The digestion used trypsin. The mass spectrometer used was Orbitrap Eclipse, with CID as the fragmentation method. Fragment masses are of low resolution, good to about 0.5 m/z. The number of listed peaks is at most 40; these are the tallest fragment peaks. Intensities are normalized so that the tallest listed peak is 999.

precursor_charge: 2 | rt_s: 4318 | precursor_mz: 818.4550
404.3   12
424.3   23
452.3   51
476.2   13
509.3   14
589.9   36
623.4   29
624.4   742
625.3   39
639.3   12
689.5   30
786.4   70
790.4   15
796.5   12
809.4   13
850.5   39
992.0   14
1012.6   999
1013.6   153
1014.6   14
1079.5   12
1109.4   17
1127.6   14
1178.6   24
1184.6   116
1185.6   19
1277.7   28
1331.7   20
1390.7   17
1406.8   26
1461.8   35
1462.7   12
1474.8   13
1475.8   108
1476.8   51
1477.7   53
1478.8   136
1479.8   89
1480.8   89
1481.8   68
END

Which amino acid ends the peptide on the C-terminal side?
Arginine (R).

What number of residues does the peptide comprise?
12 residues in total.

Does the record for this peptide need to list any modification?
Yes, specifically a TMTpro tag on the N-terminus.

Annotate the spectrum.
y7: 786.4
y9: 1012.6
y11: 1184.6
b1: 452.3
b2: 509.3
b3: 624.4
b5: 850.5
b7: 1079.5
b8: 1178.6
b9: 1277.7
b10: 1390.7
b11: 1461.8
a1: 424.3
b3 iso1: 625.3
y9 iso1: 1013.6
y11 iso1: 1185.6
b11 iso1: 1462.7

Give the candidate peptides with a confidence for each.
(+304.21)-FGDPETQVVLAR (confidence 99%)

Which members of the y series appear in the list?
y7, y9 and y11.

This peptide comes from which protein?
Phosphoribosylamine--glycine ligase (purD, A0A291QBS9), residues 327 to 338.

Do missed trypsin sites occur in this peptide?
None were missed.

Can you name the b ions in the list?
b1, b2, b3, b5, b7, b8, b9, b10 and b11.